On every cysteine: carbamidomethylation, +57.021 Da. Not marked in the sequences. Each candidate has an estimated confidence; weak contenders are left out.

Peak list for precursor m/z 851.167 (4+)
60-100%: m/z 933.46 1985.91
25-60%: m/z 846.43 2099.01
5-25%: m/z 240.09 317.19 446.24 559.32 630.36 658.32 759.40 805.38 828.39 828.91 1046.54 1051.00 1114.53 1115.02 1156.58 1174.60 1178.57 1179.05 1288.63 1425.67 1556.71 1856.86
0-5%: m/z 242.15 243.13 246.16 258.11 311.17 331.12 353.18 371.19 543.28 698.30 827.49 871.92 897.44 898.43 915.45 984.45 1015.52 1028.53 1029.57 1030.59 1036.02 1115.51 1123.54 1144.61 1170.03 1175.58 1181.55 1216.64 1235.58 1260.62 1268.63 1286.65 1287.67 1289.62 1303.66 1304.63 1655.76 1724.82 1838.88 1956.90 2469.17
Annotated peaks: y2+ +AR (246.16), y3+ +A (317.19), y4+ +E (446.24), y5+ +L (559.32), y6+ +A (630.36), y7+ +E (759.40), y8+ +S (846.43), y9+ +S (933.46), y10+ +L (1046.54), y11+ +Q (1174.60), y12+ +E (1303.66), y24+++ (915.45), b5+ (543.28), b6+ +D (658.32), b7+ +F (805.38), b9+ +PL (1015.52), b11+ +CI (1288.63), b12+ +H (1425.67), b15++ +MVS (871.92), b16+ +N (1856.86), b17+ +E (1985.91), b18+ +L (2099.01), b19++ +E (1114.53), b20++ +Q (1178.57), b21+ +L (2469.17), y10-H2O+ (1028.53), b15-H2O+ (1724.82), b16-H2O+ (1838.88), b17-H2O++ (984.45), b20-NH3++ (1170.03), int(QL) (242.15), int(EL) (243.13), int(EQ) (258.11), int(SNE) (331.12), int(LEQ-H2O) (353.18), int(LEQ) (371.19)
Plausible peptides: {"RATVDDFPLCIHMVSNELEQLSSEALEAAR": "99%"}
PTMs: only the fixed ones; Chemical formula: C144H233N41O50S2; Monoisotopic mass: 3400.6391 Da; Matched intensity: 79%; Bond coverage: 20 of 29; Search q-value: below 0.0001; Protein match: Uncharacterized protein (SMACR_05514, A0A8S8ZXK1); Residues: 40-69; Residues whose order the peaks leave open: R1-D5, P8-L9, C10-I11, M13-S15, A29-R30

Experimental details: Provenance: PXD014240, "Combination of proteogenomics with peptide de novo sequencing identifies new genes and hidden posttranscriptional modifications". Taxon: Sordaria macrospora. Conditions of this sample: strain: R19027 (wild type); genotype: wild type; genome: PRJNA391581; material: mycelium; time: 7 days; medium: BMM liquid medium; method: trypsin digestion, pH 8. Enzyme used for proteolysis: trypsin.